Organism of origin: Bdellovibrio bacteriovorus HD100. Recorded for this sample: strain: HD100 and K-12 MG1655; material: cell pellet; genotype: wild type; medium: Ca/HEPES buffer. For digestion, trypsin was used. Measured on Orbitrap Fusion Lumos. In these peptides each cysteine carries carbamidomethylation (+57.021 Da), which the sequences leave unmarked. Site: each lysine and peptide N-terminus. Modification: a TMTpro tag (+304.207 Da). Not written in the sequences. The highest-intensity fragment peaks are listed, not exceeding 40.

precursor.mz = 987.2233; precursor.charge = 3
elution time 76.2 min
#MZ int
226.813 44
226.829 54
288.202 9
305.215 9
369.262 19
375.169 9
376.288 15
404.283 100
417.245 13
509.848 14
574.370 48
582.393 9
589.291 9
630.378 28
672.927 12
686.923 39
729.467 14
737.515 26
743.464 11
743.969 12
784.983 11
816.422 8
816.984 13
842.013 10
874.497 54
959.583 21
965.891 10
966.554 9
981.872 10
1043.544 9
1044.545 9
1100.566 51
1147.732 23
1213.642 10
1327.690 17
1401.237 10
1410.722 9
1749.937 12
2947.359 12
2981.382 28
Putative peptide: KPALEPQIM[+15.9949]NIGGAVNIGDEIR (prob. 0.99)
Modified residues: oxidation on M9; Molecular formula: C117[13C]14H221N31[15N]4O39S; Calculated monoisotopic mass: 2958.6458 Da; Error: +0.8 ppm; Protein match: UDP-N-acetylmuramoylalanine--D-glutamate ligase (murD, Q6MIF8); Position in protein: 250-271; Taxon: Bdellovibrio bacteriovorus; Observed mass: 2958.648 Da
Fragment annotation:
- y(2)+, 288.202
- intact tag, 305.215
- b(1)++, 369.262
- int(IM[+15.9949]N), 375.169
- y(3)+, 417.245
- b(4)++, 509.848
- b(5)++, 574.370
- y(5)+, 589.291
- b(7)++, 686.923
- b(1)+, 737.515
- b(8)++, 743.464
- b(8)++ 13C, 743.969
- y(7)+, 816.422
- b(9)++, 816.984
- prec-CH4SO+++, 965.891
- y(10)+, 1043.544
- y(10)+ 13C, 1044.545
- y(11)+, 1100.566
- b(5)+, 1147.732
- y(12)+, 1213.642
- y(13)+, 1327.690
- y(14)-CH4SO+, 1410.722